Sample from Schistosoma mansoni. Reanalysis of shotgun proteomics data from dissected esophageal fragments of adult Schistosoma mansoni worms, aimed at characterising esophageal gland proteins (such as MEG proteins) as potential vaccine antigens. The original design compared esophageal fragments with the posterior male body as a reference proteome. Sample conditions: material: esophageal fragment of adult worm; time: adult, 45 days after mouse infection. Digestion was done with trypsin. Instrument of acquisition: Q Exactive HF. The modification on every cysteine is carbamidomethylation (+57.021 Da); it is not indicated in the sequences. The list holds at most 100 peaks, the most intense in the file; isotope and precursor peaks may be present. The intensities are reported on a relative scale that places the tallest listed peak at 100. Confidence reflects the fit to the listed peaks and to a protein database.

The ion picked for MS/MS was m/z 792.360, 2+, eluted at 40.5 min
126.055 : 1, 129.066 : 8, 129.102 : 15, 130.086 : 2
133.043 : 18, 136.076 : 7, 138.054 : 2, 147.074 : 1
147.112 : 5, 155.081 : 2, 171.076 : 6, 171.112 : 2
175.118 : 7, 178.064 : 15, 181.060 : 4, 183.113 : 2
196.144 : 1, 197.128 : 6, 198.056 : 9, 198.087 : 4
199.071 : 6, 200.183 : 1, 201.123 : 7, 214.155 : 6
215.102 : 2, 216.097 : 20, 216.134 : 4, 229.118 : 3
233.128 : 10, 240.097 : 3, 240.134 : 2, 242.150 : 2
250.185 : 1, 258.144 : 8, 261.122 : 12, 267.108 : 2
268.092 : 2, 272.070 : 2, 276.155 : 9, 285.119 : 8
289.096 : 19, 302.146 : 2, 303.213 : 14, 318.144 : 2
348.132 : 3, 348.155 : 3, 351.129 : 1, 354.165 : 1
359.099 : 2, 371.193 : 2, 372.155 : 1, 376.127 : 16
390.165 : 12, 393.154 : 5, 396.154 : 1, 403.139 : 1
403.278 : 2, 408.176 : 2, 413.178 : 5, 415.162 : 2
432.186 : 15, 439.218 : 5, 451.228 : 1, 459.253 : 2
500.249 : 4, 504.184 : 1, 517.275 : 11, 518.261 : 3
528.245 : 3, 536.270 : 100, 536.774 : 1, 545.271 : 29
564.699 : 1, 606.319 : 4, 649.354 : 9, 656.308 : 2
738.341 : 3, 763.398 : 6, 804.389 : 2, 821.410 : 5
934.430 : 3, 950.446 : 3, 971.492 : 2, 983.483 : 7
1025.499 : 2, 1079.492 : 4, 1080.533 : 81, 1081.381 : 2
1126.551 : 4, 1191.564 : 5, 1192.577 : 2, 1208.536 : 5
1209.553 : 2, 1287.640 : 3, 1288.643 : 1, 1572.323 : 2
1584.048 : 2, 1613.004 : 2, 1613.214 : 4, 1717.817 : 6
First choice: TNCQPGYNIPYEK (0.99)
Modifications: only the fixed ones | Calculated monoisotopic mass: 1582.7086 Da | Share of listed intensity explained: 65% | Bonds covered: 10 of 12 | Measured neutral mass: 1582.705 Da | Order not fixed by the main ion series: T1-N2, G6-Y7
What each peak is: y1-18 (129.10), y1-17 (130.09), imm(C(cam)) (133.04), imm(Y) (136.08), y1 (147.11), PG internal (155.08), b2-18 (198.09), b2-17 (199.07), b2 (216.10), PY-28 internal (233.13), y2-18 (258.14), PY internal (261.12), y2 (276.16), CQ internal (289.10), PGY internal (318.14), a3 (348.13), b3-17 (359.10), PYE-18 internal (372.16), b3 (376.13), PYE internal (390.17), NCQ internal (403.14), PGYN internal (432.19), y3 (439.22), b4 (504.18), y4-18 (518.26), y4 (536.27), PGYNI internal (545.27), y5 (649.35), y6 (763.40), y8 (983.48), y9 (1080.53), y10-17 (1191.56), y10-17 iso1 (1192.58)
Likely interfering peptide: QLEQSTSPYLSSKPPTTIEEENTTSDKR (4+, m/z 792.39): y1 (175.12), b2 (242.15), y2 (303.21), b3 (371.19), y5 (606.32), y7 (821.41), y8 (950.45), y9 (1079.49), y10 (1208.54), y15 (1717.82)